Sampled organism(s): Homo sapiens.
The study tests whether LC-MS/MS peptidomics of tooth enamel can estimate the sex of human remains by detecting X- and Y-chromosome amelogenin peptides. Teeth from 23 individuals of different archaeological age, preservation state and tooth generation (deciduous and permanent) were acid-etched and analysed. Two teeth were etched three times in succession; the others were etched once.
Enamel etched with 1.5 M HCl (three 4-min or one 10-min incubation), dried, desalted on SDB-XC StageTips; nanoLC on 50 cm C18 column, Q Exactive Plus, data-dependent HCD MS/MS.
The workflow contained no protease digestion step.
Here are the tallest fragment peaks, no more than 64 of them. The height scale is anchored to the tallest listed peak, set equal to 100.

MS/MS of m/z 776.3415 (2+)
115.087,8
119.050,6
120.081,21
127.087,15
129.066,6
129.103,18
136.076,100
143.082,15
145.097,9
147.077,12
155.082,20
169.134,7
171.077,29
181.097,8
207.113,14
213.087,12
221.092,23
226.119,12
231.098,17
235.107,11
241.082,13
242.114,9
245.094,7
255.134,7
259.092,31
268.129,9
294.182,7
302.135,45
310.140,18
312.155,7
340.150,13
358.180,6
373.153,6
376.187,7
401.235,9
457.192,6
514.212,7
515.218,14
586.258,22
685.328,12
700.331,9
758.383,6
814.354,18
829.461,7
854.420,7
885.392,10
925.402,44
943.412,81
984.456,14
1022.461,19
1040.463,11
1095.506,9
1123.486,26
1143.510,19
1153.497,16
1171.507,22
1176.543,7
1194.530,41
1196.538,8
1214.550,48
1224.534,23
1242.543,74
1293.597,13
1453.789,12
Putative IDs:
  EEVAGGREDPMAYGA (prob. 99%)
Molecular formula: C64H98N18O25S; Calculated mass: 1550.6671 Da; Share of listed intensity explained: 63%; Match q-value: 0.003; Protein match: Ameloblastin (AMBN, Q9NP70); Residues: 263-277; Species: Homo sapiens; Neutral mass: 1550.668 Da; Stretches of unproven order: G5-D9, G14-A15
What each peak is:
| m/z | ion |
|---|---|
| 129.07 | y2-H2O |
| 136.08 | Y immonium |
| 147.08 | y2 |
| 207.11 | int. AY-CO |
| 213.09 | int. DP |
| 221.09 | int. YG |
| 231.10 | a2 |
| 235.11 | int. AY |
| 241.08 | b2-H2O |
| 259.09 | b2 |
| 310.14 | y3 |
| 340.15 | b3-H2O |
| 586.26 | b11++ |
| 925.40 | b9-H2O |
| 943.41 | b9 |
| 1022.46 | b10-H2O |
| 1040.46 | b10 |
| 1123.49 | y11 |
| 1143.51 | a11 |
| 1153.50 | b11-H2O |
| 1171.51 | b11 |
| 1194.53 | y12 |
| 1214.55 | a12 |
| 1224.53 | b12-H2O |
| 1242.54 | b12 |
| 1293.60 | y13 |